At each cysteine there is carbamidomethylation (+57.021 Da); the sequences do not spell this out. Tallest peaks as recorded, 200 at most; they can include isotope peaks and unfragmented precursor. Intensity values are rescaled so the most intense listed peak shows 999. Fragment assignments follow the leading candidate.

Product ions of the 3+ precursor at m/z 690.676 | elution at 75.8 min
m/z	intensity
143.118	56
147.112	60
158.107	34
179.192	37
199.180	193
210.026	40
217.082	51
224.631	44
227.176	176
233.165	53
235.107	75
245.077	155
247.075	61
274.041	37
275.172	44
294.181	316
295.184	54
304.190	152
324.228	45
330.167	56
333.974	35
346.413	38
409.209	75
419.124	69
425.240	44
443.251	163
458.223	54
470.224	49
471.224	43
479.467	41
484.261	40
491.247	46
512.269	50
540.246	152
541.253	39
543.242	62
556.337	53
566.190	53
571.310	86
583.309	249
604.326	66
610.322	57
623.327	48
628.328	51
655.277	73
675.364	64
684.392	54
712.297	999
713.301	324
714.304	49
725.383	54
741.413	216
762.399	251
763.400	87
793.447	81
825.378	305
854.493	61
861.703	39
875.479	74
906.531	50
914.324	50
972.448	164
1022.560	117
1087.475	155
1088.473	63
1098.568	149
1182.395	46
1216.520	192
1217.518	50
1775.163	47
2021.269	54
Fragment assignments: 147.112 -> y1 | 294.181 -> y2 | 409.209 -> y3 | 540.246 -> y4 | 655.277 -> y5 | 712.297 -> y6 | 825.378 -> y7 | 972.448 -> y8 | 1087.475 -> y9 | 1216.520 -> y10 | 227.176 -> b2 | 443.251 -> b4 | 556.337 -> b5 | 684.392 -> b6 | 741.413 -> b7 | 854.493 -> b8 | 1098.568 -> b10 | 425.240 -> b4-H2O | 199.180 -> a2 | 217.082 -> int. TD | 245.077 -> int. ED | 247.075 -> int. DM | 330.167 -> int. LTD | 419.124 -> int. GDMD | 458.223 -> int. TDIQ | 295.184 -> y2 isotope | 541.253 -> y4 isotope | 713.301 -> y6 isotope | 714.304 -> y6 2nd isotope | 1088.473 -> y9 isotope | 1217.518 -> y10 isotope
Hits:
1. ILTDIQGIEDFLGDMDFK [99%]
PTMs: none; Elemental formula: C93H144N20O31S; Explained intensity: 64%; Bonds covered: 15 of 17; Protein: Polyribonucleotide nucleotidyltransferase (pnp, P72659); Position in protein: 488-505; Species: Synechocystis sp.; Order not fixed by the main ion series: T3-D4
Looks chimeric with: AAPATAEIPIIFLSALTDQK/3 at m/z 690.72, with 275.172 -> y2 | 491.247 -> y4 | 604.326 -> y5 | 675.364 -> y6 | 725.383 -> b8 | 762.399 -> y7 | 875.479 -> y8

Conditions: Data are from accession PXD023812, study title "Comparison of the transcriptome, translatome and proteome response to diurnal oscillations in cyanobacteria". Sampled organism(s): Synechocystis sp. PCC 6803 substr. GT-I. The sample: strain: PCC 6803 substrain GT-I; material: cells; medium: BG-11; setting: turbidostat photobioreactor, artificial day-night light regime, 7% CO2. Peptides were generated by digestion with trypsin. MS2 spectra: HCD, acquired on Q Exactive HF.